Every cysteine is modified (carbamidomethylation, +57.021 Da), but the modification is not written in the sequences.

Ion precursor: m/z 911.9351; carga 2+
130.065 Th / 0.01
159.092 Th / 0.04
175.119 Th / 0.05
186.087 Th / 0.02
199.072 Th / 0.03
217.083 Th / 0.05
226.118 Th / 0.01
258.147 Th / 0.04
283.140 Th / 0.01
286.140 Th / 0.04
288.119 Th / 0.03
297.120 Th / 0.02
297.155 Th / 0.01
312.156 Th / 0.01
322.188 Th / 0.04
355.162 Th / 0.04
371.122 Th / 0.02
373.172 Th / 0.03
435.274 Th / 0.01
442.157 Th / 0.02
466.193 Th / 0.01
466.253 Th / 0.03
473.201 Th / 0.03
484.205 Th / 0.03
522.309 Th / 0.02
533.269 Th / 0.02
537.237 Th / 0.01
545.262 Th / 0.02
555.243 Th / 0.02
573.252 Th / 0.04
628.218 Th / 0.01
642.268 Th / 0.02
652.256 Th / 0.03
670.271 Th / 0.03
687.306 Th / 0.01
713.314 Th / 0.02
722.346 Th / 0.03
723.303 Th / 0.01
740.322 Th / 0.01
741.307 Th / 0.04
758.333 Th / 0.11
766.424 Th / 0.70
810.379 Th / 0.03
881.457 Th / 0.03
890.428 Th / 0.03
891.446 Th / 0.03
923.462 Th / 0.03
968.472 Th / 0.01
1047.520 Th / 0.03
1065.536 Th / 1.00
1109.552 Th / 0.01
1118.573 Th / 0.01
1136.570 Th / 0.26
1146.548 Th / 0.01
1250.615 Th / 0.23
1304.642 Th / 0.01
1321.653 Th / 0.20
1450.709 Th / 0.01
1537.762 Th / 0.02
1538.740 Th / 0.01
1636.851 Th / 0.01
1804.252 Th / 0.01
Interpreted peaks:
y1 +R 175.119
y2 +F 322.188
y3 +L 435.274
y4 +S 522.309
y6 +PF 766.424
y7 +D 881.457
y8 +S 968.472
y9 +P 1065.536
y9²⁺ 533.269
y10 +A 1136.570
y11 +N 1250.615
y12 +A 1321.653
y13 +E 1450.709
b3 +DGL 286.140
b4 +S 373.172
b6 +EA 573.252
b7 +N 687.306
b8 +A 758.333
y9-H2O 1047.520
y10-H2O 1118.573
y12-NH3 1304.642
b4-H2O 355.162
b5-H2O 484.205
b6-H2O 555.243
b7-NH3 670.271
b8-H2O 740.322
b8-NH3 741.307
a3 258.147
internal AN 186.087
internal SE-H2O 199.072
internal SE 217.083
internal NAP 283.140
internal SEA 288.119
Proposed peptide: DGLSEANAPSDPFSLFR
How sure: near certain, 99%
Molecular formula: C80H119N21O28
Monoisotopic mass: 1821.8533 Da
Share of listed intensity explained: 85%
From protein: Pyridoxine/pyridoxamine 5'-phosphate oxidase (pdxH, Q9I4S5)
Observed mass: 1821.856 Da
Residues whose order the peaks leave open: D1-L3, P12-F13

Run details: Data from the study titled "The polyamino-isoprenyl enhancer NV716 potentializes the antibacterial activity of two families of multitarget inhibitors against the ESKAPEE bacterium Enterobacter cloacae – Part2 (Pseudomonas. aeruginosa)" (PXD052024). This sample is of Pseudomonas aeruginosa BWHPSA046 origin. The sample: strain: PAO1; material: total cell lysate; extract: streptavidin enrichment of desthiobiotin-clicked proteins. Proteins were cut into peptides with trypsin. The instrument was Q Exactive Plus. The peak lists were processed by MaxQuant, which moves fragments of known charge to their 1+ m/z.